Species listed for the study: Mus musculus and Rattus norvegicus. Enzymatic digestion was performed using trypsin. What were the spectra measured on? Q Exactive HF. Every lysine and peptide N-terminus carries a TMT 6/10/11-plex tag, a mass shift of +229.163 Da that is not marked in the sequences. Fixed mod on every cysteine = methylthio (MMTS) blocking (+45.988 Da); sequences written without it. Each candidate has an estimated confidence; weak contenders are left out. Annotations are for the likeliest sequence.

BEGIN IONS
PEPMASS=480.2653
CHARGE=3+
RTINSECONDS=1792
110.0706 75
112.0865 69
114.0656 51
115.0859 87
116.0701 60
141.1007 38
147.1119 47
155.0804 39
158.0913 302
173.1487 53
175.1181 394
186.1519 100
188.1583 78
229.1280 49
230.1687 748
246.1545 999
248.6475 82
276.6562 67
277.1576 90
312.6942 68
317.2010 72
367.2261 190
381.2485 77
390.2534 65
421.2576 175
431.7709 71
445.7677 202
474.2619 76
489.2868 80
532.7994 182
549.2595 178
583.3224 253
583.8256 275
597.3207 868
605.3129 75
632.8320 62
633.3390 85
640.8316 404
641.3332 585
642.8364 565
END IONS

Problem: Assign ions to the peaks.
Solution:
246.1545 → y2
597.3207 → b7++
230.1687 → intact tag
175.1181 → y1
158.0913 → y1-NH3
445.7677 → b4++
532.7994 → b6++
549.2595 → y5
489.2868 → b5++
381.2485 → b3++
474.2619 → parent-H2O+++
317.2010 → b1
112.0865 → imm(R-NH3)
229.1280 → y2-NH3

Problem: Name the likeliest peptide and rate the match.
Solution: SSKESSEAR
Confidence: secure, 99%

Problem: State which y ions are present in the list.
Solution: y1, y2 and y5.

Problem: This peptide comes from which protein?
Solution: Cytochrome b-c1 complex subunit Rieske, mitochondrial (Uqcrfs1, Q9CR68, Mus musculus), residues 102 to 110; the same sequence is also encoded elsewhere (other genes: 1).

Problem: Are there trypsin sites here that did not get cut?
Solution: The chain stayed uncut after K3, which makes 1.